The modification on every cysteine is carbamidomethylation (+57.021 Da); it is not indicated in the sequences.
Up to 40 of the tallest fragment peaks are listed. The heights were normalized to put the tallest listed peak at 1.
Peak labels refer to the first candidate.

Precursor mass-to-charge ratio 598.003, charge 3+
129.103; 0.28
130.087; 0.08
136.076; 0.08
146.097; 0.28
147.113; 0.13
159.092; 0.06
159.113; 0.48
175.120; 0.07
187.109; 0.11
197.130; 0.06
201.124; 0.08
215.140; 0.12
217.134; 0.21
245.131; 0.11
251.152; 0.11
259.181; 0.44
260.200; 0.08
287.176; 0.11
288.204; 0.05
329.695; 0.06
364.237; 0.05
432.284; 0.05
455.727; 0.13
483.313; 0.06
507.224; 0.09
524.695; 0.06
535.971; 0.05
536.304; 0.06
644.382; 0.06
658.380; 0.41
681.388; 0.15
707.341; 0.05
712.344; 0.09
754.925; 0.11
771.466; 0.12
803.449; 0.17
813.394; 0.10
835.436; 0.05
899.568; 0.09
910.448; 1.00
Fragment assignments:
- 159.113: a2
- 658.380: y6
- 129.103: y1-H2O
- 803.449: y14^2
- 681.388: y12^2
- 147.113: y1
- 771.466: y7
- 754.925: y13^2
- 187.109: b2
- 899.568: y8
- 507.224: int. PFFD
- 260.200: y2
- 130.087: y1-NH3
- 536.304: y14^3 iso1
- 329.695: y6^2
- 535.971: y14^3
- 707.341: int. PFFDSL
- 432.284: y4
Proposed peptide: SVPFFDSLKLPETALK
How sure: confident
Modifications: none | Theoretical neutral mass: 1790.9818 Da | Matched intensity: 43% | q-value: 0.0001 | Precursor neutral mass: 1790.987 Da | Order taken from the database: S1-V2, F5-L8, P11-E12, T13-A14

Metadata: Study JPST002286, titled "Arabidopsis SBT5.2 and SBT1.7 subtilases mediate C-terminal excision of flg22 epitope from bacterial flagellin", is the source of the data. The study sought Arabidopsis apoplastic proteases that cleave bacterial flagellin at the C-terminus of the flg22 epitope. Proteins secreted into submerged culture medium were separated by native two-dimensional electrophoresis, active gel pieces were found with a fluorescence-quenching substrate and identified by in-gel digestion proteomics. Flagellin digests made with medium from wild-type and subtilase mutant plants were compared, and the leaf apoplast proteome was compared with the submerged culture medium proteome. Conditions of this sample: organism: Arabidopsis thaliana; strain: Columbia; material: submerged culture medium; genotype: wild type; medium: B5 liquid medium with 1% sucrose; extract: Lys-C/trypsin digest. Proteins were cut into peptides with trypsin. The peptide ions were fragmented by HCD; the mass spectrometer was Q Exactive.